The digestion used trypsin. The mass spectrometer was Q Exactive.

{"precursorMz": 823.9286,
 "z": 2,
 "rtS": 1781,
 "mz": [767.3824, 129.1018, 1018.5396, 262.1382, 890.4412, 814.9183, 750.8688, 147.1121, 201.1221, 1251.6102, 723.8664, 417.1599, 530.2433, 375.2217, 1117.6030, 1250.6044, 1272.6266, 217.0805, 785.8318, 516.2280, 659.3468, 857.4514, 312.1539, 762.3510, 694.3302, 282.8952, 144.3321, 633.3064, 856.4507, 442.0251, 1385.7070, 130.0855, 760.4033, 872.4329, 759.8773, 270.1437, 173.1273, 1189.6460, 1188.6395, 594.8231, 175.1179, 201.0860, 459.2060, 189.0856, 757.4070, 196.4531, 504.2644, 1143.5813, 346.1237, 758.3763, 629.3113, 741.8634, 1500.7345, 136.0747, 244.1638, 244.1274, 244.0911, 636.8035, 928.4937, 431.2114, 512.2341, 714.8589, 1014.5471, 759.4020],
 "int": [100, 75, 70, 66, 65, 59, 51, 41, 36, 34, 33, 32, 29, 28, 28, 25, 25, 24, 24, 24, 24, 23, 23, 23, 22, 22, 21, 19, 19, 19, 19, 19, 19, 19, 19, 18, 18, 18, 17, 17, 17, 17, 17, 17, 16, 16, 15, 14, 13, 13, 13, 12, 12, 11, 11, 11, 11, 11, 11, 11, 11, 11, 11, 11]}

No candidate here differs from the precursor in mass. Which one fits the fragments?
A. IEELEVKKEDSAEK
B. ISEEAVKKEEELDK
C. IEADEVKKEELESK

Best fit: B
b and y ions matched: 4 for A, 25 for B and 4 for C.

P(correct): 99%
Identified fragments: 129.10 -> y1-H2O; 130.09 -> y1-NH3; 147.11 -> y1; 173.13 -> a2; 189.09 -> SE-CO internal; 201.09 -> EA internal; 201.12 -> b2; 217.08 -> SE internal; 244.13 -> y2-H2O; 262.14 -> y2; 312.15 -> b3-H2O; 346.12 -> SEE internal; 375.22 -> y3; 417.16 -> SEEA internal; 431.21 -> a4; 459.21 -> b4; 504.26 -> y4; 512.23 -> b5-H2O; 516.23 -> KEEE internal; 530.24 -> b5; 594.82 -> y10++; 629.31 -> b6; 633.31 -> y5; 659.35 -> y11++; 714.86 -> y12-H2O++; 723.87 -> y12++; 741.86 -> b13-H2O++; 750.87 -> b13++; 757.41 -> b7; 758.38 -> y13-H2O++; 762.35 -> y6; 767.38 -> y13++; 814.92 -> p-H2O++; 872.43 -> y7-H2O; 890.44 -> y7; 1014.55 -> b9; 1018.54 -> y8; 1117.60 -> y9; 1143.58 -> b10; 1188.64 -> y10; 1189.65 -> y10 isotope; 1272.63 -> b11; 1385.71 -> b12; 1500.73 -> b13